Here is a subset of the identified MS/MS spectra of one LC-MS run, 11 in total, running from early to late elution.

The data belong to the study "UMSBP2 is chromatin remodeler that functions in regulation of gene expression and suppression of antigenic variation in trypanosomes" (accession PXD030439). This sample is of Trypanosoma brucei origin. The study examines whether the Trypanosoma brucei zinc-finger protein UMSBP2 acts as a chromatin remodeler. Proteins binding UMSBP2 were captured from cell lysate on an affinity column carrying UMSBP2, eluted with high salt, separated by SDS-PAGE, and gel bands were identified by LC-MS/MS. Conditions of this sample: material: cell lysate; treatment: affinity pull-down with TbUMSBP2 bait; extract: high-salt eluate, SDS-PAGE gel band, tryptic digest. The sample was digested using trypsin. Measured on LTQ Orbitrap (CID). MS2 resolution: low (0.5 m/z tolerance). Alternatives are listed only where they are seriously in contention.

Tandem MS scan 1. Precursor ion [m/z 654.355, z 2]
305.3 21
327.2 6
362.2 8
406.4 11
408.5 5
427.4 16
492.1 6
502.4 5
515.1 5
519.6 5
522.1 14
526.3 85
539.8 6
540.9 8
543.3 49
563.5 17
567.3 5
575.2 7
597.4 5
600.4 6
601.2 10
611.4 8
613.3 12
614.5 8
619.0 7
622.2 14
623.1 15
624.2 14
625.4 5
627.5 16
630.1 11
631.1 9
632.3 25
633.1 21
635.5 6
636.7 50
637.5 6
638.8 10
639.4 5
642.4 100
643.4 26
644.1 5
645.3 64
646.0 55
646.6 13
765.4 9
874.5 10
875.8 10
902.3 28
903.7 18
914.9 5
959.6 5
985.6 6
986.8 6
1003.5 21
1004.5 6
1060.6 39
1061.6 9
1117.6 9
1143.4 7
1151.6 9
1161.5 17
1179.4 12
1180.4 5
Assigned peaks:
ion	m/z
b6	642.4
b5-NH3	526.3
parent-H2O 2+	645.3
b5	543.3
b10	1060.6
b8	902.3
b6 M+1	643.4
y3	305.3
b9	1003.5
b11	1161.5
a8	874.5
b10 M+1	1061.6
y7	765.4
y11	1151.6
y10 2+	540.9
b9 M+1	1004.5
b9-H2O	985.6
b3	327.2
y11-H2O 2+	567.3
Peptide: RAVSEVPYTGTK
Est. probability: 0.99
Modifications: none | Chemical formula: C57H94N16O19 | Theoretical neutral mass: 1306.6881 Da

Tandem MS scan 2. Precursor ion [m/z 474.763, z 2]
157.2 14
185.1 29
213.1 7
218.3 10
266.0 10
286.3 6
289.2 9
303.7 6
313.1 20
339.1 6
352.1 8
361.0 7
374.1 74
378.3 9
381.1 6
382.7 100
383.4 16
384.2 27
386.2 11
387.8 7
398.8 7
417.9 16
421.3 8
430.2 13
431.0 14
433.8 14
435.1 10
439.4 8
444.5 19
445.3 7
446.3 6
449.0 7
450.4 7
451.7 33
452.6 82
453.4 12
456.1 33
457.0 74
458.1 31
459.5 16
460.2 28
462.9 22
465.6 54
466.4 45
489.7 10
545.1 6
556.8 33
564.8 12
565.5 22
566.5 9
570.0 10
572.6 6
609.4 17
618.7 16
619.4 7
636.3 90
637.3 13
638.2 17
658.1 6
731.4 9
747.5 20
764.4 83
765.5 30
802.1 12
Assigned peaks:
ion	m/z
y7 2+	382.7
y6	636.3
y7	764.4
parent-H2O 2+	465.6
y7 M+1	765.5
b2	185.1
b4	384.2
b3	313.1
a2	157.2
y6 M+1	637.3
y2	218.3
y3	289.2
b7	731.4
y8 2+	439.4
Peptide: ALQAFEAAK
Est. probability: 0.99
Modifications: none | Chemical formula: C43H69N11O13 | Theoretical neutral mass: 947.5076 Da | Species: Trypanosoma brucei

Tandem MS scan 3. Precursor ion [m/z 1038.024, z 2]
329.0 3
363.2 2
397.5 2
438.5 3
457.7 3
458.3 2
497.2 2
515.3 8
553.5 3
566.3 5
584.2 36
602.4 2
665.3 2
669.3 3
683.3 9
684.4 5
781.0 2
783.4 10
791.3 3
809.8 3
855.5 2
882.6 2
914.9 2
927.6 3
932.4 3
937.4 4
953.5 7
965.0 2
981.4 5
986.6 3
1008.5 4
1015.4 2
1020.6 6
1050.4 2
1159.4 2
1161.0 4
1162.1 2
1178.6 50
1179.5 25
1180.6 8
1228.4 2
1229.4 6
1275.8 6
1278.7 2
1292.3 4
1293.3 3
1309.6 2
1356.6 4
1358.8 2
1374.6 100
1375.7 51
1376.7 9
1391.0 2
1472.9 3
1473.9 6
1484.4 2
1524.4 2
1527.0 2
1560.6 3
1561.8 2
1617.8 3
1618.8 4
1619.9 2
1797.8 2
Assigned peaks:
ion	m/z
y12	1374.6
y12 M+1	1375.7
y10	1178.6
b7-H2O	584.2
y10 M+1	1179.5
y6	783.4
b8-H2O	683.3
b6	515.3
y8	953.5
y13	1473.9
b14-NH3	1275.8
y12-H2O	1356.6
y15 M+1	1618.8
y3	438.5
y15	1617.8
y4	553.5
b4	329.0
y5-NH3	665.3
b6-H2O	497.2
y7	882.6
Peptide: (ac)-SGAAEGSVPVPQAVTEDYKK
Est. probability: 0.99
Modifications: acetylation on the N-terminus | Chemical formula: C90H143N23O33 | Theoretical neutral mass: 2074.0219 Da | Species: Trypanosoma brucei

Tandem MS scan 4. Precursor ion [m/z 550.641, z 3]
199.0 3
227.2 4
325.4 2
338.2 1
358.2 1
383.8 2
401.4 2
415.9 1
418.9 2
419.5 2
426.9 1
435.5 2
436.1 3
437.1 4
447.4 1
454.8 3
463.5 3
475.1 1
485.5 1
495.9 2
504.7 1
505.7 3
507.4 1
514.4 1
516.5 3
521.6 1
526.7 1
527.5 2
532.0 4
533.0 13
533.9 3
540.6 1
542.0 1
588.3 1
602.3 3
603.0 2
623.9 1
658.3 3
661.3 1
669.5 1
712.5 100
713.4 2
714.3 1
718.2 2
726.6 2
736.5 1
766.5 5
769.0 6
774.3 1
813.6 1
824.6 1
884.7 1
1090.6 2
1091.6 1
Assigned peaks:
ion	m/z
y13 2+	712.5
y14 2+	769.0
y6	766.5
b2	227.2
a2	199.0
y11 2+	602.3
y7 2+	419.5
y6 2+	383.8
Peptide: LIGYLPGVAPEEVHR
Est. probability: 0.99
Modifications: none | Chemical formula: C76H120N20O21 | Theoretical neutral mass: 1648.8937 Da | Species: Trypanosoma brucei

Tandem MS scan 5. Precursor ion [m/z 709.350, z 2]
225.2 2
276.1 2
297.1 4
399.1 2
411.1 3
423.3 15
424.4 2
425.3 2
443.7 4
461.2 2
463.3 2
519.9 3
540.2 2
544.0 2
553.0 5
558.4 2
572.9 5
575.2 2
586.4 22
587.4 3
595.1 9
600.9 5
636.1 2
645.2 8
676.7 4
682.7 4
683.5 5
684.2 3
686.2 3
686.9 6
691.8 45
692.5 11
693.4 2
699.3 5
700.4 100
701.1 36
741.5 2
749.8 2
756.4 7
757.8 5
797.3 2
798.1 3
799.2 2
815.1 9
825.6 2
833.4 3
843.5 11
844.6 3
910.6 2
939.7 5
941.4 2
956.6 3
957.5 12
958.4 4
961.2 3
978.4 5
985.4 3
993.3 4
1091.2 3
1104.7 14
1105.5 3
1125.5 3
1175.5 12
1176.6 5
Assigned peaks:
ion	m/z
parent-H2O 2+	700.4
y4	586.4
y3	423.3
y9	1104.7
y10	1175.5
y8	957.5
y7	843.5
y11 2+ or b6-NH3	645.2
y6	756.4
y5	699.3
y10 M+1	1176.6
b9-NH3	978.4
b3-NH3	297.1
y8 M+1	958.4
y4 M+1	587.4
b10-NH3	1125.5
y7 M+1	844.6
y9 M+1	1105.5
b4	461.2
b5	575.2
b5-NH3	558.4
y2	276.1
y3 M+1	424.4
b2-H2O	225.2
Peptide: QNAFNSGLYFTR
Est. probability: 0.99
Modifications: none | Chemical formula: C64H92N18O19 | Theoretical neutral mass: 1416.6786 Da | Species: Trypanosoma brucei

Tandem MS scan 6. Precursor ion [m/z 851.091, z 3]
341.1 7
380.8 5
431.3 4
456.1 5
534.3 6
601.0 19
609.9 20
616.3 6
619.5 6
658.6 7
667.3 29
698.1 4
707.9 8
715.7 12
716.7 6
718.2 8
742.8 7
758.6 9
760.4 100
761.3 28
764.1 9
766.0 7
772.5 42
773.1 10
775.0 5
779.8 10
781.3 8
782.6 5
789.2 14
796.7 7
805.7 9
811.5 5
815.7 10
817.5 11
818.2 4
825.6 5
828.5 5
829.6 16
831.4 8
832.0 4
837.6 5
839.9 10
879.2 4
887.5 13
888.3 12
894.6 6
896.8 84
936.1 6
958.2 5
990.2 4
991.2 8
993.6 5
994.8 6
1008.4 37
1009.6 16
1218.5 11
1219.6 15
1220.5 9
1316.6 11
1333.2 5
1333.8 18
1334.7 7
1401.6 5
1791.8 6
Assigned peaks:
ion	m/z
y7	760.4
b16 2+	896.8
b14 2+	772.5
y9	1008.4
y7 M+1	761.3
y11 2+	609.9
y11-H2O 2+	601.0
b12	1333.8
b11	1219.6
b16-H2O 2+	887.5
b13 2+	715.7
y11	1218.5
b12-NH3	1316.6
y14 2+	779.8
b11 M+1	1220.5
y20 3+	742.8
b12 M+1	1334.7
b6	619.5
b16	1791.8
y5	534.3
b17-H2O 2+	936.1
y7 2+	380.8
b9	993.6
y15-H2O 2+	828.5
y17-H2O 2+	958.2
y8 2+	431.3
Peptide: VILHGVVC(cam)DPENPLFTPEGC(cam)AAR
Est. probability: 0.99
Modifications: carbamidomethylation on C8 and carbamidomethylation on C20 | Chemical formula: C111H175N31O34S2 | Theoretical neutral mass: 2550.2359 Da | Species: Trypanosoma brucei

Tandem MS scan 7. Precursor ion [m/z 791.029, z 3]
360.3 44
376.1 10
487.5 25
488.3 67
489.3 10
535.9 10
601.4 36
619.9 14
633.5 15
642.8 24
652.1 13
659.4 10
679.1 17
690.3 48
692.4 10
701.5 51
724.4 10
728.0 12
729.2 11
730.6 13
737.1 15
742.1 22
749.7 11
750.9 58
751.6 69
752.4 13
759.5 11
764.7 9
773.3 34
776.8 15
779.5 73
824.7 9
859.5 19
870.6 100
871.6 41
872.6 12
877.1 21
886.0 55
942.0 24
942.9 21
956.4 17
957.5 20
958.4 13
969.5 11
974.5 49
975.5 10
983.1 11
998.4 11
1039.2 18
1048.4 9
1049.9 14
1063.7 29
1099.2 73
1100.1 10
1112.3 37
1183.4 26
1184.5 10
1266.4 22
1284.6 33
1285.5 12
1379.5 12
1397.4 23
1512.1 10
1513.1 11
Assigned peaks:
ion	m/z
b19 2+	1099.2
y4	488.3
b15 2+	886.0
y8	974.5
b12-H2O 2+	690.3
y3	360.3
y5	601.4
b11	1284.6
b18 2+	1063.7
b10	1183.4
b11 2+	642.8
b15-H2O 2+	877.1
y7	859.5
b11 M+1	1285.5
y17 2+	998.4
b10 M+1	1184.5
y8 M+1	975.5
y4 M+1	489.3
y18 2+	1048.4
Peptide: IYVDM(ox)EDTEATLDEELQNAR
Est. probability: 0.99
Modifications: oxidation on M5 | Chemical formula: C98H155N25O41S | Theoretical neutral mass: 2370.0533 Da | Species: Trypanosoma brucei

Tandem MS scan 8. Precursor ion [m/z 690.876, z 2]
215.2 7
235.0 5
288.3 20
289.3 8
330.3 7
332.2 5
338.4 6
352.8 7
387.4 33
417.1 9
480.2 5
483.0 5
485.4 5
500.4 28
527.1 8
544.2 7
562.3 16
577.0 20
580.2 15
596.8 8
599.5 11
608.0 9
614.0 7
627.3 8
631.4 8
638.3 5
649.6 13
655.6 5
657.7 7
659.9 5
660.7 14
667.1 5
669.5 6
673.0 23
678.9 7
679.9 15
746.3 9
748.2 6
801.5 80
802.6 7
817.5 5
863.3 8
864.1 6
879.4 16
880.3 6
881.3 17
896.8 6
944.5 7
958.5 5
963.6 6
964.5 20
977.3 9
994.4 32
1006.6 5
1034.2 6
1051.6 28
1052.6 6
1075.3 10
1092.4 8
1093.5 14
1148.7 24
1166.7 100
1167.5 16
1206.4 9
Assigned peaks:
ion	m/z
y10	1166.7
y7	801.5
y3	387.4
b9	994.4
y9	1051.6
y4	500.4
y2	288.3
y8	964.5
b8	881.3
b5-H2O	562.3
y10 M+1	1167.5
b5	580.2
b10	1093.5
y5	599.5
b11	1206.4
b4	417.1
y11-H2O 2+	631.4
b8-H2O	863.3
b2	215.2
y7 M+1	802.6
b3	330.3
y9 M+1	1052.6
y8 2+	483.0
b6	667.1
Peptide: TLDSYSDVLVLR
Est. probability: 0.99
Modifications: none | Chemical formula: C61H101N15O21 | Theoretical neutral mass: 1379.7296 Da | Species: Trypanosoma brucei

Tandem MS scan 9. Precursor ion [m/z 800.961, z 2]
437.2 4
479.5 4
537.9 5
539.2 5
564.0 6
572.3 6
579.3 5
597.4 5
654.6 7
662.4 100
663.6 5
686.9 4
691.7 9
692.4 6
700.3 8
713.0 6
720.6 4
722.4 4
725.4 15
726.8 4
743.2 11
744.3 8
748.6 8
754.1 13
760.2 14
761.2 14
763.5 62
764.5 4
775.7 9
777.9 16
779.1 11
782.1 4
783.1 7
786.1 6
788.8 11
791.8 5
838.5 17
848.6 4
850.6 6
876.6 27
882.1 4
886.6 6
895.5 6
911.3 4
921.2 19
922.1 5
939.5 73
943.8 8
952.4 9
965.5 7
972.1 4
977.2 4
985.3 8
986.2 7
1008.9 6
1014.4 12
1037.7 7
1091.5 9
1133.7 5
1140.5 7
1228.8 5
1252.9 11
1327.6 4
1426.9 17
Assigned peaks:
ion	m/z
y5	662.4
b9	939.5
y6	763.5
y7	876.6
b13	1426.9
b8	838.5
b7	725.4
y9	1133.7
b6	597.4
b6-H2O	579.3
y6 M+1	764.5
y3	437.2
Peptide: AALVLEQLTPQYVR
Est. probability: 0.99
Modifications: none | Chemical formula: C73H121N19O21 | Theoretical neutral mass: 1599.8984 Da | Species: Trypanosoma brucei

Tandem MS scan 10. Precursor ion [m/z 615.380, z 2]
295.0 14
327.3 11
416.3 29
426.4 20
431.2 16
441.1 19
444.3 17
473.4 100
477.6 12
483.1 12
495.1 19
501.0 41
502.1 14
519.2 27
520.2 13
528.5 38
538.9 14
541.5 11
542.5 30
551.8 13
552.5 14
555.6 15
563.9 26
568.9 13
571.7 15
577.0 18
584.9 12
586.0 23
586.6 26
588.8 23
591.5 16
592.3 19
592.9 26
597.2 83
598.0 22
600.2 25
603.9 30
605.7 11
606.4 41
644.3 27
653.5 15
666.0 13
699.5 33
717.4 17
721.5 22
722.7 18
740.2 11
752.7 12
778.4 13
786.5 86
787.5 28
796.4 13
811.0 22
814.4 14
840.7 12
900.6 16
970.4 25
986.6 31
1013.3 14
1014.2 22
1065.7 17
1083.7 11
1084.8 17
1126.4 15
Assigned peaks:
ion	m/z
y5	473.4
y8	786.5
parent-H2O 2+	606.4
y7	699.5
y10	986.6
y4	416.3
y8 M+1	787.5
b7	644.3
b12-H2O	1065.7
b5	444.3
b9	814.4
b9-H2O	796.4
b12	1083.7
Peptide: VGSSLSLLGGVIK
Est. probability: 0.99
Modifications: none | Chemical formula: C55H100N14O17 | Theoretical neutral mass: 1228.7391 Da | Species: Trypanosoma brucei

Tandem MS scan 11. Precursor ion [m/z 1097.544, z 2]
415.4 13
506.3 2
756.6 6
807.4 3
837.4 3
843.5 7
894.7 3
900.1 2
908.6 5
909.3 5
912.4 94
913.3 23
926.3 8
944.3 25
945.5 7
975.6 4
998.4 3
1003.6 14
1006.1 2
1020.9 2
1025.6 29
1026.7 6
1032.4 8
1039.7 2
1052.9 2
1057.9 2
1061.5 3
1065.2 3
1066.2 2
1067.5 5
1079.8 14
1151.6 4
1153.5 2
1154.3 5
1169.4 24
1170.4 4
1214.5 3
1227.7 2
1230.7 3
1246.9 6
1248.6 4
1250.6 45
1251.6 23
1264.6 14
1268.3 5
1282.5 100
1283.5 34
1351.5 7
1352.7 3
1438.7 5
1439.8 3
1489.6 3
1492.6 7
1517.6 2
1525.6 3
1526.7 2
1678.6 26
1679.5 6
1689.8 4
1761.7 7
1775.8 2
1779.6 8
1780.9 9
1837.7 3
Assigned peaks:
ion	m/z
b12	1282.5
y8	912.4
y12	1250.6
b12 M+1	1283.5
y9	1025.6
b15	1678.6
b8	944.3
b11	1169.4
y8 M+1	913.3
y12 M+1	1251.6
b12-H2O	1264.6
b18 2+	1003.6
y4	415.4
b19 2+	1032.4
b8-H2O	926.3
b16	1779.6
b7	843.5
b8 M+1	945.5
b14	1492.6
b16-H2O	1761.7
b15 M+1	1679.5
y9 M+1	1026.7
y14	1438.7
b11-H2O	1151.6
b11 M+1	1170.4
y14 M+1	1439.8
y11	1153.5
b4	506.3
Peptide: FDDKYSSTPGAIPLWTPEGI
Est. probability: 0.99
Modifications: none | Chemical formula: C102H148N22O32 | Theoretical neutral mass: 2193.0630 Da | Species: Trypanosoma brucei